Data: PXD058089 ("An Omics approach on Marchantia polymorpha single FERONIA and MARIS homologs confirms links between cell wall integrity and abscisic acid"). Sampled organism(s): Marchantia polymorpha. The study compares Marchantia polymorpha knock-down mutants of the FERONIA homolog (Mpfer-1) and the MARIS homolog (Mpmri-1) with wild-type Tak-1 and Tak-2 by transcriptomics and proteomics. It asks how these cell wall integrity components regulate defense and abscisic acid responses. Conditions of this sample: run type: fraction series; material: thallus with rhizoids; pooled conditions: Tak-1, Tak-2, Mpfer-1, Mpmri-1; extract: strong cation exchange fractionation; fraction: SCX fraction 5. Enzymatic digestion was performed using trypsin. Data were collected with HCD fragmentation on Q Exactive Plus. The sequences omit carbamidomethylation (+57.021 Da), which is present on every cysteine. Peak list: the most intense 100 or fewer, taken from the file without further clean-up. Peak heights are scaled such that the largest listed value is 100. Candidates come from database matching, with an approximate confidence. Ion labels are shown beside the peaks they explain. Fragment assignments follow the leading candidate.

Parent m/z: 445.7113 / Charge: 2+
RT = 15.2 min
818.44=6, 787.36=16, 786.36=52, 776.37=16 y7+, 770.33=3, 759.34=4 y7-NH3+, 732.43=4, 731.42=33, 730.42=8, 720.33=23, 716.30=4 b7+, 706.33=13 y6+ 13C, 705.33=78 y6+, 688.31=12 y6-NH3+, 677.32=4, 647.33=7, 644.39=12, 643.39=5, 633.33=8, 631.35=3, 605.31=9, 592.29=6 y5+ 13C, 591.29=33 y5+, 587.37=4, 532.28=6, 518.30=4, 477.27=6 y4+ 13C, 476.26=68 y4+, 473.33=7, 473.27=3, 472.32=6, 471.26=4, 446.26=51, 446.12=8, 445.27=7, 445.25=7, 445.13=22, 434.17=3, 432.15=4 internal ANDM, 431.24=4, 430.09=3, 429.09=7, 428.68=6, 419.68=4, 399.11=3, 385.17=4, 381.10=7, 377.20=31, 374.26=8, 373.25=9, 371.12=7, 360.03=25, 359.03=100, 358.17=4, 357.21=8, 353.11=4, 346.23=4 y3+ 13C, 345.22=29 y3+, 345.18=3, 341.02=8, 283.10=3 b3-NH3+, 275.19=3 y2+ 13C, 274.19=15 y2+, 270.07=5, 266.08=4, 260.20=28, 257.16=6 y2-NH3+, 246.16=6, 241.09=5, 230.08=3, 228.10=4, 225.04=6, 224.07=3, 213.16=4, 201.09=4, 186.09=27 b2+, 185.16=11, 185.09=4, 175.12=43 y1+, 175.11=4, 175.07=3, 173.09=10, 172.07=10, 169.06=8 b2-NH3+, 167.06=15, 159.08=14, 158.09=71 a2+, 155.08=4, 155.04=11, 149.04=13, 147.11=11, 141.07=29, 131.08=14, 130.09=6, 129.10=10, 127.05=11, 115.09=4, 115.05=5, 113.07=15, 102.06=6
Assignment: NANDMAVR
Conf.: very high
Mods: none | Molecular formula: C34H59N13O13S | Calculated mass: 889.4076 Da | Precursor error: +0.5 ppm | Intensity explained: 35% | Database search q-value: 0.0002 | Residues the ladder does not order: none
Apparently also in the isolation window: ASSGNVVVR [z=2] - 159.08 (b2+); 373.25 (y3+); 472.32 (y4+); 643.39 (y6+); 730.42 (y7+)